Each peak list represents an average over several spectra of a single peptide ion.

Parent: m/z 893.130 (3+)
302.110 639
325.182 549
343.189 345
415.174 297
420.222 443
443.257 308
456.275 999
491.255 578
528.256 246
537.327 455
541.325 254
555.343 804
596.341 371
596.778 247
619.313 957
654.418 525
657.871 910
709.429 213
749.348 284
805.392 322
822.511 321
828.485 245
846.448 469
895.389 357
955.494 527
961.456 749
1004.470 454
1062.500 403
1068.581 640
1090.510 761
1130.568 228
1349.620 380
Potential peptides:
1. AASIIVVGDEILFGTTEDNLGAALC(+57.02)K: 0.99
Formula: C117H193N29O40S; Calculated mass: 2676.3680 Da; Intensity explained: 64%; Cleavages seen: 13 of 25; Order not shown by the fragments: A1-I4, G8-E10, L12-F13, G14-T16, N19-L20, G21-A22, L24-K26
Annotation:
420.222: y3 +LC(+57.02)K
491.255: y4 +A
619.313: y6 +GA
846.448: y8 +NL
961.456: y9 +D
1090.510: y10 +E
1349.620: y13 +GTT
805.392: y15^2 +LF
343.189: b4
456.275: b5 +I
555.343: b6 +V
654.418: b7 +V
955.494: b10 +GDE
1068.581: b11 +I
325.182: b4-H2O
537.327: b6-H2O
415.174: internal GDEI

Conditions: Sampled organism(s): Zea mays. Note that fragmentation was by CID.